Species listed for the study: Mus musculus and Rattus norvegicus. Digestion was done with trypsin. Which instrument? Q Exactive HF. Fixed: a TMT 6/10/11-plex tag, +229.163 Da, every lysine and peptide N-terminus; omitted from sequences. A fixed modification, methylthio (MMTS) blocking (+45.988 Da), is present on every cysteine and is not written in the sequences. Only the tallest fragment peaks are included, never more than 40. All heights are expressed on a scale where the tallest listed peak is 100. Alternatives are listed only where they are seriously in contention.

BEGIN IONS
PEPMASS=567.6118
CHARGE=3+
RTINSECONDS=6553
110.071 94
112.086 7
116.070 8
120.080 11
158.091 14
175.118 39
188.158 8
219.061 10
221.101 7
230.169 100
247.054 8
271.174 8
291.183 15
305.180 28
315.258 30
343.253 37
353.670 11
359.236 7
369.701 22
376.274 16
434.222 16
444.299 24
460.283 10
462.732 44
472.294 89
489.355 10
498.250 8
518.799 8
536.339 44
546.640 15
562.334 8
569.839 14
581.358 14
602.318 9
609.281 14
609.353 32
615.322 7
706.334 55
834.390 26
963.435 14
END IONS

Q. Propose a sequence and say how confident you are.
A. LEHEEGAPCTAIR (confidence 99%)

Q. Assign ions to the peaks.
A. 230.169 whole tag, 110.071 imm. H, 472.294 b2, 706.334 y6, 462.732 b6++, 175.118 y1, 343.253 b1, 609.353 b3, 315.258 a1, 305.180 b3++, 834.390 y8, 444.299 a2, 369.701 b4++, 434.222 b5++, 158.091 y1-NH3, 609.281 y5, 963.435 y9, 581.358 a3, 353.670 y6++, 219.061 int PC-CO, 460.283 y4, 247.054 int PC, 498.250 b7++, 271.174 y2-NH3, 112.086 imm. R-NH3, 359.236 y3

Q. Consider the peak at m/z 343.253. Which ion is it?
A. m/z 343.253 is due to b1, that is, the first residue (L), charge 1+.

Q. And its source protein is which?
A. Cyclin-dependent kinase 18 (Cdk18, Q04899, Mus musculus), residues 154 to 166 (shared; other genes: 6).

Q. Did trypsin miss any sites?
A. Zero missed sites.